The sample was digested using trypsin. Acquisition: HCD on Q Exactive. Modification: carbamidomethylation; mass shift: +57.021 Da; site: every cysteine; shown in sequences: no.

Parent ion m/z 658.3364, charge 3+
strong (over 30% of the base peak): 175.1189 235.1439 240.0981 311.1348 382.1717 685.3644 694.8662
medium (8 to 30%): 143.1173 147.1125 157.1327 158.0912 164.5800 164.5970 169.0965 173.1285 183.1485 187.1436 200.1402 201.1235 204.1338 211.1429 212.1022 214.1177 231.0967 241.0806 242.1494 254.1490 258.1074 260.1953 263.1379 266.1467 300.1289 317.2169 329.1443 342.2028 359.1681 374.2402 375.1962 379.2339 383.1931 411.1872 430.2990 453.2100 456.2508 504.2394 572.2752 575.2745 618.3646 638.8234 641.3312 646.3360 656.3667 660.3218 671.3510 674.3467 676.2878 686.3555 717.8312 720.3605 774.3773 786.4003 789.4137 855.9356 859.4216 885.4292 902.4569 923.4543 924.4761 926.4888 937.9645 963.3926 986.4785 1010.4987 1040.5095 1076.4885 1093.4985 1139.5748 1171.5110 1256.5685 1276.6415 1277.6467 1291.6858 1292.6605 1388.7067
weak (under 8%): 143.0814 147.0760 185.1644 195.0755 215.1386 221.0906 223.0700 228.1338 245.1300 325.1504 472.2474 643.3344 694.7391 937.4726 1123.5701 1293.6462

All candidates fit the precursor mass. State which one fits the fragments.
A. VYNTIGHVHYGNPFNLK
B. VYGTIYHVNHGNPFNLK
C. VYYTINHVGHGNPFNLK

Choose B, VYGTIYHVNHGNPFNLK.

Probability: 0.99
Peak identities: a2 at 235.1439, y1 at 147.1125, y5 at 618.3646, y15++ at 855.9356, b2 at 263.1379, y9 at 1040.5095, y10 at 1139.5748, y11++ at 638.8234, y3 at 374.2402, y7 at 789.4137, y12++ at 720.3605, y11 isotope at 1277.6467, y11 at 1276.6415, y8 at 926.4888, y2 at 260.1953, y16++ at 937.4726, b2-H2O at 245.1300